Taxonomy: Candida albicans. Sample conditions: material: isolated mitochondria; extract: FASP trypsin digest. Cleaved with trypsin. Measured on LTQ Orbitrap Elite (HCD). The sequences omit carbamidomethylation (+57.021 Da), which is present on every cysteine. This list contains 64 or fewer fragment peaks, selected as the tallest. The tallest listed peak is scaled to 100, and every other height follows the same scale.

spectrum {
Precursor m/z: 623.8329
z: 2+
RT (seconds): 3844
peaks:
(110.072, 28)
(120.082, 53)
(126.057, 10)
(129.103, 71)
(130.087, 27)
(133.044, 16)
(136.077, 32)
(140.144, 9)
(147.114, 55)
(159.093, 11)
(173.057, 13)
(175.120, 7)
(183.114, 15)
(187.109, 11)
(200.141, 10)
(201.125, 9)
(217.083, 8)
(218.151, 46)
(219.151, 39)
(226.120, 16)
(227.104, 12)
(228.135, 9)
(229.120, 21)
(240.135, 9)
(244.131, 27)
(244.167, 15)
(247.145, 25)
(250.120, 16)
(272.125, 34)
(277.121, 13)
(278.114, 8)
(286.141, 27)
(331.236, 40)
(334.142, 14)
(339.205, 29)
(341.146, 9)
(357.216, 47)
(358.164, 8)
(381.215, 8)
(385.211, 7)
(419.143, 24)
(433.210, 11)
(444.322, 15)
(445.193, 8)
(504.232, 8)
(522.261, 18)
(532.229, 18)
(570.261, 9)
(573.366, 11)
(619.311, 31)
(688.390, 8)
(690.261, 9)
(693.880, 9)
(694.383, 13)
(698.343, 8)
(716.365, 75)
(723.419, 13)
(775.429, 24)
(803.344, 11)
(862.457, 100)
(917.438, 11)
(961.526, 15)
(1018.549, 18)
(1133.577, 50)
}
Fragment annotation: y1 = 147.114; y2 = 218.151; y3 = 331.236; y4 = 444.322; y5 = 573.366; y6 = 688.390; y7 = 775.429; y8 = 862.457; y9 = 961.526; y10 = 1018.549; y11 = 1133.577; b2 = 229.120; b3 = 286.141; b4 = 385.211; b8 = 803.344; y1-18 = 129.103; y1-17 = 130.087; y2-18 = 200.141; a2 = 201.125; a4 = 357.216; int GVS-18 = 226.120; int GVS = 244.131; int N(deam)GV = 272.125; int DEI = 358.164; int SSDE = 419.143; int SDEI = 445.193
Best candidate: LN(deam)GVSSDEILAK
Probability: 0.99
Theoretical neutral mass: 1245.6452 Da | Precursor mass error: +4.8 ppm | Backbone bonds with an ion: 11 of 11 | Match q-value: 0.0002 | Measured neutral mass: 1245.651 Da | Order not shown by the fragments: none